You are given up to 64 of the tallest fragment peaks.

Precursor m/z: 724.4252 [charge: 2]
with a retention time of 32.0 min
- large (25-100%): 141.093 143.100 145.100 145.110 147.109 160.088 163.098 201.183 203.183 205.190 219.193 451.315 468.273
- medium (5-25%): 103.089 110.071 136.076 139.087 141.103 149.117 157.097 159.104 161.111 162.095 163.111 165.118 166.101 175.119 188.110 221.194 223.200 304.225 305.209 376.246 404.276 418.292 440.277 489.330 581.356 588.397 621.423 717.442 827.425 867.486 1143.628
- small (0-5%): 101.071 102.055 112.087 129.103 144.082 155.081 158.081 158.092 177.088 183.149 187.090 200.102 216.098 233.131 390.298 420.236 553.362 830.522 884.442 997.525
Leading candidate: [iTRAQ8plex]-YLMDGLK[iTRAQ8plex] (very likely, 95%)
PTMs: an iTRAQ 8-plex tag on the N-terminus and an iTRAQ 8-plex tag on K7 | Theoretical neutral mass: 1446.8366 Da | Precursor mass error: -0.5 ppm | Intensity explained: 21% | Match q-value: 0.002
Annotation: {"136.076": "Y immonium", "305.209": "tag ion", "440.277": "a1+", "451.315": "y1+", "468.273": "b1+", "553.362": "a2+", "581.356": "b2+", "621.423": "y3+", "827.425": "b4+", "867.486": "y5+", "884.442": "b5+", "997.525": "b6+"}

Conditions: Source species: Microcystis aeruginosa. Recorded for this sample: strain: FACHB-905; material: cells; medium: BG-11 with varied phosphorus; time: 7 days; mixed conditions: phosphorus 5.4 mg/L (2 replicates), 0.054 mg/L (3 replicates), 0 mg/L (3 replicates); fraction: SCX fraction 8. The protease here was trypsin. Spectra from Q Exactive HF, fragmentation method HCD.